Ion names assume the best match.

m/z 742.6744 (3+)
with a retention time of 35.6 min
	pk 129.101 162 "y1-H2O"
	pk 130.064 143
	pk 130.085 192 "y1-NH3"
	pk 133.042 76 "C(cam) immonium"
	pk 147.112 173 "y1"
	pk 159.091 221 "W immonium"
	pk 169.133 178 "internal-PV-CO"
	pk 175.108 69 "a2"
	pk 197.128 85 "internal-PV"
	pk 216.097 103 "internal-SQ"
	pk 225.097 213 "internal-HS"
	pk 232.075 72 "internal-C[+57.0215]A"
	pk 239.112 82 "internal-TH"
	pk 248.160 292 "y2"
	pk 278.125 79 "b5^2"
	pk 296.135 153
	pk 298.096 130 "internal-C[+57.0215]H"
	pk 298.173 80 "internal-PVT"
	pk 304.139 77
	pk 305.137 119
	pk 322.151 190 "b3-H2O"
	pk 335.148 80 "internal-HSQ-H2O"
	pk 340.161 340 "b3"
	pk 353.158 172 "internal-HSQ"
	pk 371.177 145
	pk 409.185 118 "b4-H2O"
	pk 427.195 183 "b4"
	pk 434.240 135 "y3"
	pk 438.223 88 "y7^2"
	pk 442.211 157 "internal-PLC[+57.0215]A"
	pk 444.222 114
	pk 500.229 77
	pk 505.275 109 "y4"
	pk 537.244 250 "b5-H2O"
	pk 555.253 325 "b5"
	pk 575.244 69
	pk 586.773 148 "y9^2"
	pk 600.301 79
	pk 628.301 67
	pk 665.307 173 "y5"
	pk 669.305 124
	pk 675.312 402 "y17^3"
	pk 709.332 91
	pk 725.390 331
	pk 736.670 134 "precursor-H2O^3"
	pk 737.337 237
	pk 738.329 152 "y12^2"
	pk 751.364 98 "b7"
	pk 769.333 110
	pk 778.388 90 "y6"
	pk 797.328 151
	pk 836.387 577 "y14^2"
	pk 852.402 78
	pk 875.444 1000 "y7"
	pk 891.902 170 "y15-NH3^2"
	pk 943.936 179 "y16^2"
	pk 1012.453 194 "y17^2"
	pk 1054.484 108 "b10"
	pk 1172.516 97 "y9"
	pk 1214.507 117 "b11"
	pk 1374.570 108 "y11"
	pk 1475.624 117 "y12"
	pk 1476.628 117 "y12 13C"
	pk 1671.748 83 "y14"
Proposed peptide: TTHSQPVTSDC[+57.0215]HPLC[+57.0215]AWTK - high
PTMs: carbamidomethylation on C11 and carbamidomethylation on C15 | Calculated mass: 2224.9994 Da | Precursor error: +0.9 ppm | Bond coverage: 15 of 18 | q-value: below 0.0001 | Neutral mass: 2225.001 Da | Order not shown by the fragments: P6-V7, S9-D10

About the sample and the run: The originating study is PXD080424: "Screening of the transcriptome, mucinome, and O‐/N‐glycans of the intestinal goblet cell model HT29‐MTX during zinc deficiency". The sample originates from Homo sapiens. The sample was digested using trypsin. The peptide ions were fragmented by HCD; the mass spectrometer was Orbitrap Eclipse.